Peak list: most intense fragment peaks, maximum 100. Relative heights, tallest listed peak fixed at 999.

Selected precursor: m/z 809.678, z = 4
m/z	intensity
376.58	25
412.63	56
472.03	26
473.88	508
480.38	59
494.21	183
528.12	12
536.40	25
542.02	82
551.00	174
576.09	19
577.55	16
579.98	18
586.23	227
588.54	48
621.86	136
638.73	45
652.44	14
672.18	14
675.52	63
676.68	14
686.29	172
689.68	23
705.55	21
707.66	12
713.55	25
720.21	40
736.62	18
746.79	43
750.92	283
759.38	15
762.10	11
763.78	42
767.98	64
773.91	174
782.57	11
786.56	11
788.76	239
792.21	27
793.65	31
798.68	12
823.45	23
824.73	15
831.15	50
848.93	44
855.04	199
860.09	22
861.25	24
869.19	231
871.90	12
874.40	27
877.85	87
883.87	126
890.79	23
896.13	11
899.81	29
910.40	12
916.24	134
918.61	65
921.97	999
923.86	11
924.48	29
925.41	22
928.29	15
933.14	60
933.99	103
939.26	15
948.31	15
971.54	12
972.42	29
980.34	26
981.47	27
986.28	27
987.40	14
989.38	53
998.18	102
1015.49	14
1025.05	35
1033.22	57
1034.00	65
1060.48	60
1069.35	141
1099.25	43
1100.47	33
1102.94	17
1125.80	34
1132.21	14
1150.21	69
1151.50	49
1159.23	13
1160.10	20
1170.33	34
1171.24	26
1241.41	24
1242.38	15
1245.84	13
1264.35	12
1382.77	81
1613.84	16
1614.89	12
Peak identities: 588.54 y3+, 675.52 y4+, 918.61 y7+, 869.19 y12++, 998.18 y14++, 1069.35 y16++, 1125.80 y17++, 480.38 b2+, 823.45 b6+, 494.21 b7++, 586.23 b9++, 686.29 b11++, 899.81 b15++, 883.87 b21+++, 921.97 b22+++, 676.68 y4+ M+1
Potential peptides:
1) [TMT6plex]-HLATGNYLAAEENPSYK[TMT6plex]GDASDPK[TMT6plex] | very strong, 99%
Modifications: a TMT 6/10/11-plex tag on the N-terminus, a TMT 6/10/11-plex tag on K17 and a TMT 6/10/11-plex tag on K24
Backbone bonds with an ion: 13 of 23
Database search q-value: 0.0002
Organism: Homo sapiens
Residues the ladder does not order: H1-L2, A3-N6, N13-S15, Y16-K17, G18-A20, P23-K24

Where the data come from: The sample originates from Homo sapiens. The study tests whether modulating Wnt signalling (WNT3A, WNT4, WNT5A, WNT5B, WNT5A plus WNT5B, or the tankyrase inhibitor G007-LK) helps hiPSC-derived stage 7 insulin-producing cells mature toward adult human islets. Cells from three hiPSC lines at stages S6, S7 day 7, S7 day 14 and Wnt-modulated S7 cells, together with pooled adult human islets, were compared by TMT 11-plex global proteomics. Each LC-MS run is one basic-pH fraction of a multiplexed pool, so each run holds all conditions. Recorded for this sample: run type: fraction series; material: hiPSC-derived pancreatic endocrine cells and adult pancreatic islets (mixed in TMT pool); extract: basic pH reversed-phase peptide fraction. The proteins underwent trypsin digestion. The instrument was Orbitrap Fusion, and the fragmentation method was CID. Low-resolution MS/MS; allow 0.5 m/z on fragment masses.